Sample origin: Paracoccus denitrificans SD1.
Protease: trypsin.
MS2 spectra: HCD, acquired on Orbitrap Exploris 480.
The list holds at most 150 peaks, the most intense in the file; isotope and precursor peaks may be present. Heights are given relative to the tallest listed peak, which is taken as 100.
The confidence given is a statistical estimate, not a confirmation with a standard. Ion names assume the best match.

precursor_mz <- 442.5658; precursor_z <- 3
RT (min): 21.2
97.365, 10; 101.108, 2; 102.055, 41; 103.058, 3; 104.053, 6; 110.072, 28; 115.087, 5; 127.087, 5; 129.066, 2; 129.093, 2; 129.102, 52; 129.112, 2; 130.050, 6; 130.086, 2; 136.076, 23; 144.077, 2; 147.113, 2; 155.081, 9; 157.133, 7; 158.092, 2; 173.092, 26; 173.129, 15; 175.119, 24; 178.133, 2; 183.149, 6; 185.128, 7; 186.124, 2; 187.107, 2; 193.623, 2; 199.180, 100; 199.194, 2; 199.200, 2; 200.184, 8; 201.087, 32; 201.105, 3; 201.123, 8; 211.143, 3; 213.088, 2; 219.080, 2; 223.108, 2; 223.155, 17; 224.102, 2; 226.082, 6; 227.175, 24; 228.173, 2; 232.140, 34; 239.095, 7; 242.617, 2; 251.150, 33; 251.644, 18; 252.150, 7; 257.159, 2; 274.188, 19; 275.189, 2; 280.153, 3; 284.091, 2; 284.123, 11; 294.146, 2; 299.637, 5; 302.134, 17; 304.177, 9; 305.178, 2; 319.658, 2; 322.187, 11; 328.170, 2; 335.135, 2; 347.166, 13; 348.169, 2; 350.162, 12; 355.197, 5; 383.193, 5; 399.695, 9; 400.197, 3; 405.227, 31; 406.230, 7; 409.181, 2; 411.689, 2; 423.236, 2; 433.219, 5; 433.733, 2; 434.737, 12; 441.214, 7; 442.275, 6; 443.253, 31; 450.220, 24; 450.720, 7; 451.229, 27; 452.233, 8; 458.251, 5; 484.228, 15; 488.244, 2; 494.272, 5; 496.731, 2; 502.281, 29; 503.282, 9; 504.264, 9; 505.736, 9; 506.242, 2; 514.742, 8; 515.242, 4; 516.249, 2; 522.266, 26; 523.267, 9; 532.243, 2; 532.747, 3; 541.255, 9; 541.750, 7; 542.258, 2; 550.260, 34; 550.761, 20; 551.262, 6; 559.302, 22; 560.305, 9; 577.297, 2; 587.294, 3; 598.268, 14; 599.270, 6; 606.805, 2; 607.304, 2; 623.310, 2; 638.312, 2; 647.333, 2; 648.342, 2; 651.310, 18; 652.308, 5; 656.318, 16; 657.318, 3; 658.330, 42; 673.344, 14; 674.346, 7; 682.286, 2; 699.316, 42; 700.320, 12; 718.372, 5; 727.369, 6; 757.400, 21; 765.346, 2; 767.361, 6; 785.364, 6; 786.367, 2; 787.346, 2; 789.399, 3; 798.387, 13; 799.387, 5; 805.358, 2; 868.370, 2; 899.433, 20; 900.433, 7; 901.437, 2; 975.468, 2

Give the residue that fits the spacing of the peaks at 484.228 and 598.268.
The two peaks differ by 114.040; this matches asparagine (N), residue mass 114.043.

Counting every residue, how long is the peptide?
A total of 12 residues.

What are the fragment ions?
175.119 y1+ +R, 232.140 y2+ +G, 347.166 y3+ +D, 484.228 y4+ +H, 242.617 y4++, 598.268 y5+ +N, 299.637 y5++, 699.316 y6+ +T, 350.162 y6++, 798.387 y7+ +V, 399.695 y7++, 899.433 y8+ +T, 450.220 y8++, 514.742 y9++ +E, 550.260 y10++ +A, 606.805 y11++ +I, 227.175 b2+ +LI, 158.092 y1-NH3+, 682.286 y6-NH3+, 505.736 y9-H2O++, 541.255 y10-H2O++, 541.750 y10-NH3++, 199.180 a2+, 284.123 int(AET-H2O), 302.134 int(AET), 102.055 imm E, 110.072 imm H, 129.112 imm R, 103.058 imm E iso1, 200.184 a2+ iso1, 348.169 y3+ iso1, 400.197 y7++ iso1, 450.720 y8++ iso1, 506.242 y9-H2O++ iso1, 515.242 y9++ iso1, 550.761 y10++ iso1, 551.262 y10++ iso2, 599.270 y5+ iso1, 607.304 y11++ iso1, 700.320 y6+ iso1, 799.387 y7+ iso1, 900.433 y8+ iso1, 901.437 y8+ iso2

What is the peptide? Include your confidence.
LIAETVTNHDGR
Probability: 0.99

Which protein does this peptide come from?
5-hydroxyisourate hydrolase (Pden_3915, A1B8Y7), residues 34 to 45.

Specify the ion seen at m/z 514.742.
The m/z 514.742 peak is y9++, meaning the last 9 residues (ETVTNHDGR), charge 2+.